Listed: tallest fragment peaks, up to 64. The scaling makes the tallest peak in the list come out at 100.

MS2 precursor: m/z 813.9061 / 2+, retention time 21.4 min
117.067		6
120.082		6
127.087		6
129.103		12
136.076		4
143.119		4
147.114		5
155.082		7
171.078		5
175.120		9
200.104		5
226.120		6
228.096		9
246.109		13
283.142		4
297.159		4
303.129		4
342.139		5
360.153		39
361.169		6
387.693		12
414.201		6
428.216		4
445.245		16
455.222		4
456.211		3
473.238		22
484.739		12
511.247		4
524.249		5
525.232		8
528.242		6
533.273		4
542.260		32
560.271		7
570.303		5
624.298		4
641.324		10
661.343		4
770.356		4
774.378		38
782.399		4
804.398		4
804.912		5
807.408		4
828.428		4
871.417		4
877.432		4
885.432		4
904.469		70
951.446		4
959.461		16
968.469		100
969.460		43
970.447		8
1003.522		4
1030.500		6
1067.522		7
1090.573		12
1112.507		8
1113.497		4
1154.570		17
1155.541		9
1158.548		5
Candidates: {"(+57.02)-STGGISVPGPM(+15.99)GPSGPR": "55%", "(+57.02)-STGGISVPGP(+15.99)MGPSGPR": "5%", "(+57.02)-STGGISVP(+15.99)GPMGPSGPR": "5%"}
Positional isomers that this scan does not fully resolve.
Ion assignments for the first candidate:
968.469 y10
904.469 y10-64
360.153 b4
542.260 b6-18
473.238 b5
1154.570 y12
445.245 a5
246.109 b2
484.739 y10^2
1090.573 y12-64
641.324 b7-18
175.120 y1
228.096 b2-18
560.271 b6
155.082 int. PG
127.087 int. PG-28
117.067 a1
342.139 b4-18
570.303 y6
303.129 b3
455.222 b5-18
871.417 y9
951.446 y10-17

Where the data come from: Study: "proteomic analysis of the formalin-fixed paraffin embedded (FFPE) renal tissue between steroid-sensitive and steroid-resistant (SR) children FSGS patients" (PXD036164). The sample material stems from Homo sapiens. Sample conditions: material: kidney biopsy, formalin-fixed paraffin-embedded; clinical group: focal segmental glomerulosclerosis (children). Digestion enzyme: trypsin. MS2 spectra: HCD, acquired on Q Exactive HF.